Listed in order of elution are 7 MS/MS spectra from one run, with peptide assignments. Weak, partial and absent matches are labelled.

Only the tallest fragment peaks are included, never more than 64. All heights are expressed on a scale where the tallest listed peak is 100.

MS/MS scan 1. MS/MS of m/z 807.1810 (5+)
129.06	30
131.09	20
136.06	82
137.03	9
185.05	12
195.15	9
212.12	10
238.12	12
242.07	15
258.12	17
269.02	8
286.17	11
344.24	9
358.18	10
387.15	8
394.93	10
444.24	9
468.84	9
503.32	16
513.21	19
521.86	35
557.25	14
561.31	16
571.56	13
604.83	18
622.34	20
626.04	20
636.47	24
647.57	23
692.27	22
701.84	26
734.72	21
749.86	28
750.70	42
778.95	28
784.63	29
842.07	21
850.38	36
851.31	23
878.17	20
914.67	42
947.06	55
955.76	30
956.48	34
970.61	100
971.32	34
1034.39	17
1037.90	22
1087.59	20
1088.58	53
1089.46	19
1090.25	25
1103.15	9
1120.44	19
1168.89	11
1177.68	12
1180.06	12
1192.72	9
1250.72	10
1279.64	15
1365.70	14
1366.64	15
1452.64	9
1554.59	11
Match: ESREQFQHVELDSNQTYPSTTTSSSASSTNIDDLKK via the M+1 peak, probability 80%; alternatively ESREQFQHVELDSNQTYPSTTTSSSASSTN[Deamidated]IDDLKK, probability 5%
Interpreted peaks for the first candidate:
129.06 y1-H2O
136.06 Imm-Y
258.12 y2-NH3
503.32 y4
521.86 b8++
571.56 b9++
647.57 y19+++
692.27 b11++
701.84 y20+++
749.86 b12++
850.38 b14++
914.67 b15++
970.61 y19++
971.32 b26+++
1120.44 y10
1180.06 b20-H2O++
1365.70 y13
1366.64 b11-NH3
1452.64 y14

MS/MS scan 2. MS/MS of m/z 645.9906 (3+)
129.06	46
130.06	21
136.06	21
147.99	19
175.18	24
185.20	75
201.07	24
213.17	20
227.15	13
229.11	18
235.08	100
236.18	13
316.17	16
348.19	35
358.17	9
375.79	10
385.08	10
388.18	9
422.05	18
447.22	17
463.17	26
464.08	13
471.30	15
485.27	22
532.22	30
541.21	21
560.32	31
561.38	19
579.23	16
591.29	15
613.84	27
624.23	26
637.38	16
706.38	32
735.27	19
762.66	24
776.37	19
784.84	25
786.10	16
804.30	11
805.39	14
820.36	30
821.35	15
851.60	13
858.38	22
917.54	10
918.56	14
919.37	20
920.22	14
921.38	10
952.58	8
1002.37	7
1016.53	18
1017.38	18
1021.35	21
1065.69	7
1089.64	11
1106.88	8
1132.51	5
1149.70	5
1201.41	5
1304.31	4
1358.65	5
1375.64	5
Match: VLPHIPETEVNDKPMSE via the M+1 peak, probability 99%
Elemental formula: C84H135N21O29S
Stretches of unproven order: P3-H4, P6-E7, T8-E9, P14-M15
Interpreted peaks:
147.99 y1
185.20 a2
213.17 b2
235.08 y2
348.19 y3-H2O
447.22 b4
463.17 y4
560.32 b5
591.29 y5
706.38 y6
776.37 b14-H2O++
820.36 y7
821.35 y7 M+1
918.56 y16++
919.37 y8
920.22 y8 M+1
1016.53 b9
1132.51 y10-NH3
1149.70 y10
1358.65 y12-NH3
1375.64 y12

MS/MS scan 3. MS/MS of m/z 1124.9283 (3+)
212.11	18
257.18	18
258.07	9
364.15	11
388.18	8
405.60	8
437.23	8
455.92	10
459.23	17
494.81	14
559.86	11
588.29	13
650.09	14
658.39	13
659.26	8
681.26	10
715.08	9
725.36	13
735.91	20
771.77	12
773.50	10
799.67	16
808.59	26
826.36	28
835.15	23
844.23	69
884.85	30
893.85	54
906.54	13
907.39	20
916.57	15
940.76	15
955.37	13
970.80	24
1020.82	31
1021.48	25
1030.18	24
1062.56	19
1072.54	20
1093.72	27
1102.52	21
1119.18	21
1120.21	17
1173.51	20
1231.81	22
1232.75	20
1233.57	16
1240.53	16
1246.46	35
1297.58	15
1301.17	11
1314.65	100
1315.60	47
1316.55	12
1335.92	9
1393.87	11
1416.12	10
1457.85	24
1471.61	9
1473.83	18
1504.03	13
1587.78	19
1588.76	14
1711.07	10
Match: KKPTPIQ[Deamidated]LNPNPEGTAVNGTPTAETNLEALQK, probability 25%; alternatively KKPTPIQLN[Deamidated]PNPEGTAVNGTPTAETNLEALQK, probability 25%; alternatively KKPTPIQLNPNPEGTAVN[Deamidated]GTPTAETNLEALQK, probability 20%; alternatively KKPTPIQLNPN[Deamidated]PEGTAVNGTPTAETNLEALQK, probability 5%
Interpreted peaks for the first candidate:
257.18 b2
388.18 y3
437.23 b4-H2O
459.23 y4
559.86 b10++
588.29 y5
844.23 b16++
884.85 b17-H2O++
893.85 b17++
907.39 b8
916.57 y8
1021.48 b9
1030.18 b20++
1297.58 y12-NH3
1314.65 y12
1315.60 y12 M+1
1457.85 b28++

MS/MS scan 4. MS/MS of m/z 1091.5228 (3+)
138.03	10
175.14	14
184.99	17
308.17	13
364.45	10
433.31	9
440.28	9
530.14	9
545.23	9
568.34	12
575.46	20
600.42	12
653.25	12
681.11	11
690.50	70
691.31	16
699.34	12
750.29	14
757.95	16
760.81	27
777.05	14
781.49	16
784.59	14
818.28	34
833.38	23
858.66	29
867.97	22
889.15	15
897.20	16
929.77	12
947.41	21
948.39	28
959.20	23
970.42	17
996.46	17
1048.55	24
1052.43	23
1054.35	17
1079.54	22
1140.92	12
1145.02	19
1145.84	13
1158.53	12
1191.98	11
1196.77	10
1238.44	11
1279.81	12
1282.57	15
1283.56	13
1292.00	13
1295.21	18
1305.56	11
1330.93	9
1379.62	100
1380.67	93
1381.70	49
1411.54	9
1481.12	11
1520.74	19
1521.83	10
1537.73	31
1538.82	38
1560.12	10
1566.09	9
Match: KENTLGNTTEESSELTGTPSFTEGADISTVR via the M+1 peak, probability 98%
Elemental formula: C135H219N37O57
Stretches of unproven order: K1-E14, L15-T16, G17-T18, S20-F21, G24-A25, I27-V30
Interpreted peaks:
175.14 y1
568.34 b5-H2O
575.46 y5
690.50 y6
691.31 y6 M+1
818.28 y8
947.41 y9
1048.55 y10
1282.57 y12
1283.56 y12 M+1
1292.00 b25++
1379.62 y13
1380.67 y13 M+1
1520.74 b14
1521.83 b14 M+1
1537.73 y15

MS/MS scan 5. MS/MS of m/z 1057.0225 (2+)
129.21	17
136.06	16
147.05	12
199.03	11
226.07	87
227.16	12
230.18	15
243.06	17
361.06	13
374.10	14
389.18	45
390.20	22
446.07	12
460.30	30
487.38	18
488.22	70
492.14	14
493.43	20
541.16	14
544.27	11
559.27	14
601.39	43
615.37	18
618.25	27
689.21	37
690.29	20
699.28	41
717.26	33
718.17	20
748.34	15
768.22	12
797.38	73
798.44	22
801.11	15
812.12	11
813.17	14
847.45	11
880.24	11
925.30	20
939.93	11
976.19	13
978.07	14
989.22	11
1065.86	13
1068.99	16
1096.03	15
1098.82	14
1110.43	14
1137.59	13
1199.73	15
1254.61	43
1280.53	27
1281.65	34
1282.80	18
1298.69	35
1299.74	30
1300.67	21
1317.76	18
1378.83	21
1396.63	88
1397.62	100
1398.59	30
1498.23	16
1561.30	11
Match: TGAPQYVPYGTT[Phospho]PVNLNIK, probability 70%; alternatively TGAPQYVPYGT[Phospho]TPVNLNIK, probability 25%
Interpreted peaks for the first candidate:
136.06 Imm-Y
147.05 y1
230.18 b3
243.06 y2-NH3
374.10 y3
487.38 y4
601.39 y5
618.25 b6
717.26 b7
718.17 b7 M+1
748.34 y13++
797.38 y7
798.44 y7 M+1
978.07 y17++
1298.69 y12-H3PO4
1396.63 y12
1397.62 y13-H3PO4
1398.59 y13-H3PO4 M+1

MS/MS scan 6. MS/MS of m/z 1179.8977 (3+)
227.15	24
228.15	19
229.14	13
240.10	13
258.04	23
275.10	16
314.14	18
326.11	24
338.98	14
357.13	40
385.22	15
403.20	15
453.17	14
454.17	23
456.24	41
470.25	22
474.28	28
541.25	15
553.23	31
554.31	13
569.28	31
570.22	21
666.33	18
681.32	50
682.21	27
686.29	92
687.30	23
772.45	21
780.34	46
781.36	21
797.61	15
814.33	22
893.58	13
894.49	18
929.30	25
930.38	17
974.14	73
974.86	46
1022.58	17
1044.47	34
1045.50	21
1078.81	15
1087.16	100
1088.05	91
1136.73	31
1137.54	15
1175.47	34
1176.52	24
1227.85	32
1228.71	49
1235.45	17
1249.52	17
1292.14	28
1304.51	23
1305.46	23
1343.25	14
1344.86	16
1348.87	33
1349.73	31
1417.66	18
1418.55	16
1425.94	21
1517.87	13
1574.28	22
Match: VEQVLPVEQVQVP[Oxidation]EPESSELEMDDQPDAQQK via the M+1 peak, probability 55%; alternatively VEQVLP[Oxidation]VEQVQVPEPESSELEMDDQPDAQQK via the M+1 peak, probability 35%; alternatively VEQVLPVEQVQVPEPESSELEM[Oxidation]DDQPDAQQK via the M+1 peak, probability 5%
Interpreted peaks for the first candidate:
258.04 y2-NH3
275.10 y2
357.13 b3
385.22 y3-H2O
403.20 y3
456.24 b4
474.28 y4
569.28 b5
666.33 b6
686.29 y6
687.30 y6 M+1
814.33 y7
894.49 b8
929.30 y8
930.38 y8 M+1
974.14 y17++
1022.58 b9
1044.47 y9
1045.50 y9 M+1
1175.47 y10
1176.52 y10 M+1
1304.51 y11
1305.46 y11 M+1
1417.66 y12
1418.55 y12 M+1

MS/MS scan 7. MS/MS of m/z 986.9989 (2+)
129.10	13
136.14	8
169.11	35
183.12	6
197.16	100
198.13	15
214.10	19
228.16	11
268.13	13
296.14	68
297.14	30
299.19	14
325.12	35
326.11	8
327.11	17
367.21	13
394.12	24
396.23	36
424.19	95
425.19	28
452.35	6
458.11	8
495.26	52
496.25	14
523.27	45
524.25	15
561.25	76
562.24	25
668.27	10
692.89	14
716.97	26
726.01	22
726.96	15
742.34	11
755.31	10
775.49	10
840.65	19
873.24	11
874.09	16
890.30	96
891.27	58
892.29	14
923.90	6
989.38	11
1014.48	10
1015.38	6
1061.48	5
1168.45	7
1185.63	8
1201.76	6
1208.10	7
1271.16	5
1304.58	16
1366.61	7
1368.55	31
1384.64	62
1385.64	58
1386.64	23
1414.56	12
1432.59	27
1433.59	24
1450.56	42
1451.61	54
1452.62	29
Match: AGVPVVPGTDSPISC[Dioxidation]LTEAK, probability 35%
Interpreted peaks:
129.10 b2 or y1-H2O
228.16 b3
325.12 b4
396.23 a5
424.19 b5
425.19 b5 M+1
495.26 a6
523.27 b6
524.25 b6 M+1
561.25 y5
562.24 y5 M+1
668.27 y13-H2O++
716.97 y14-H2O++
726.01 y14++
775.49 y15++
1432.59 y14-H2O
1450.56 y14

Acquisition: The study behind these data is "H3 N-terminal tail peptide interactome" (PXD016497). The sample was taken from Xenopus laevis. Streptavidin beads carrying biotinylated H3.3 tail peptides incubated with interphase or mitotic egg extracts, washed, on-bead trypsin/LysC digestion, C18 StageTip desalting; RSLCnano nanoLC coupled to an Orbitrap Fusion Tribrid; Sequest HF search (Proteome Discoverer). Conditions of this sample: material: egg extract; extract: biotinylated H3.3 N-terminal tail peptide pull-down, streptavidin beads. The proteins were cleaved with trypsin. Fragmented by HCD. Fragments were measured at unit resolution, so match them within 0.5 m/z.